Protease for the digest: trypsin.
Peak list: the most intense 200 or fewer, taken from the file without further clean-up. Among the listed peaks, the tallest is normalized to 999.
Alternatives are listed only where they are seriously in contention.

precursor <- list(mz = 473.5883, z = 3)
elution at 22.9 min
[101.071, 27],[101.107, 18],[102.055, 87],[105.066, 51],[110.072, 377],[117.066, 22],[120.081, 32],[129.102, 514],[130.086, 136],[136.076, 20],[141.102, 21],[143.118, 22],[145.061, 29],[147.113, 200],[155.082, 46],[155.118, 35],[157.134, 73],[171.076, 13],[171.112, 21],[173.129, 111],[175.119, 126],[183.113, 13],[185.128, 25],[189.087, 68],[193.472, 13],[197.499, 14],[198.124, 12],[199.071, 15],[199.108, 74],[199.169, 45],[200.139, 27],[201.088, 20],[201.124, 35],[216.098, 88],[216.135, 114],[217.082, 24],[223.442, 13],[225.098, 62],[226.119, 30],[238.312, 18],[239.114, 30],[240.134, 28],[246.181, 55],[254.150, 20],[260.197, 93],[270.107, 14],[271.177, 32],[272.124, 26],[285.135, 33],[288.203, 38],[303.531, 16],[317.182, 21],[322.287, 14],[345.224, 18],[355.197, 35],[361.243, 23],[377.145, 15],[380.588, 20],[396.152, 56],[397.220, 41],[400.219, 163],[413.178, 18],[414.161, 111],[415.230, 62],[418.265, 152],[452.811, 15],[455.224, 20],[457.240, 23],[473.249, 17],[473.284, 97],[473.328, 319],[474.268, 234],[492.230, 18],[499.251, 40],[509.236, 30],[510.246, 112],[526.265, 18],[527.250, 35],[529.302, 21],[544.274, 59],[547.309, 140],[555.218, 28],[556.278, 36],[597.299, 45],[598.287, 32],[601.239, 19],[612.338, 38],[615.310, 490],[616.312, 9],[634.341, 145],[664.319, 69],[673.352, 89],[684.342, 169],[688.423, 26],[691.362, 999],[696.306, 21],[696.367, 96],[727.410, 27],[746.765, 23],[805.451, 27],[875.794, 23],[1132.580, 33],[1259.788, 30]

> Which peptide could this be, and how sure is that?
SQKAEAIGSEGTIK
ID confidence: confident
Other possibilities: none in contention

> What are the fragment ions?
101.07  immonium Q
101.11  immonium K
102.06  immonium E
117.07  int GS-CO
129.10  y1-H2O
130.09  y1-NH3
143.12  int IG-CO
145.06  int GS
147.11  y1
157.13  int AI-CO
171.11  int IG
185.13  int AI
189.09  int SE-CO
199.07  b2-NH3
200.14  int KA
201.09  int AE
201.12  y4-NH3²⁺
216.10  b2
217.08  int SE
260.20  y2
272.12  int AEA
361.24  y3
397.22  b4-H2O
400.22  int KAEA
415.23  b4
418.27  y4
457.24  int QKAE
526.27  b5-H2O
527.25  b5-NH3
529.30  y5-H2O
544.27  b5
547.31  y5
597.30  b6-H2O
598.29  b6-NH3
615.31  b6
616.31  b6 isotope
634.34  y6
673.35  y7-H2O
691.36  y7

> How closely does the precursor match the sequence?
A theoretical m/z of 473.5877 puts the error at +1.3 ppm.

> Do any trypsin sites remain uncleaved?
1, after K3.

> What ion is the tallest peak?
You are looking at y7 at m/z 691.362, which corresponds to the last 7 residues (GSEGTIK), charge 1+.

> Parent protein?
Rhodanese domain-containing protein (G4V9X4), residues 47 to 60.